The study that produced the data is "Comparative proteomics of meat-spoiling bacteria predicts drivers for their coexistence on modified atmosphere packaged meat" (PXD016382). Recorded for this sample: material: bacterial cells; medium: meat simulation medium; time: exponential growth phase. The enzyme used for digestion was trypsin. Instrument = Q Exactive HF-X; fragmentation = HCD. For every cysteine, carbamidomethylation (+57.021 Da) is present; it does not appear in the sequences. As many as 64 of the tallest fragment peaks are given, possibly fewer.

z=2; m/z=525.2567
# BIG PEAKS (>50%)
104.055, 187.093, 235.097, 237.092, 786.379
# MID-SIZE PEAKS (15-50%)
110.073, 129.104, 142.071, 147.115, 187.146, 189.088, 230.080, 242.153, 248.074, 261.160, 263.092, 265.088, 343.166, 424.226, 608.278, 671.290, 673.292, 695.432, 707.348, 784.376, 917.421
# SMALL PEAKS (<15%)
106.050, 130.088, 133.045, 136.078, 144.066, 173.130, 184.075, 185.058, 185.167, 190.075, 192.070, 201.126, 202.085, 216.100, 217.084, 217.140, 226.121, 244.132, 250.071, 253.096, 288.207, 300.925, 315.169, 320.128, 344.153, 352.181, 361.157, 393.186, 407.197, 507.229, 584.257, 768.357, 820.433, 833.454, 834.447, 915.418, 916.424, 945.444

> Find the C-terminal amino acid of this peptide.
Lysine [K].

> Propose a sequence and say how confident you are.
NDLVTNMDK
Probability: 0.99

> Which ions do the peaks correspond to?
104.06 M immonium; 129.10 y(1)-H2O; 130.09 y(1)-NH3; 147.12 y(1); 202.09 a(2); 230.08 b(2); 244.13 y(2)-H2O; 315.17 a(3); 343.17 b(3); 393.19 y(3); 424.23 b(4)-H2O; 507.23 y(4); 608.28 y(5); 707.35 y(6); 820.43 y(7)

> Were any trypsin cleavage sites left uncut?
None.

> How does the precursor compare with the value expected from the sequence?
m/z (calc) = 525.2502; error = +12.3 ppm.

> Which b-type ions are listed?
b2 and b3.

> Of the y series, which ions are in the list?
y1, y3, y4, y5, y6 and y7.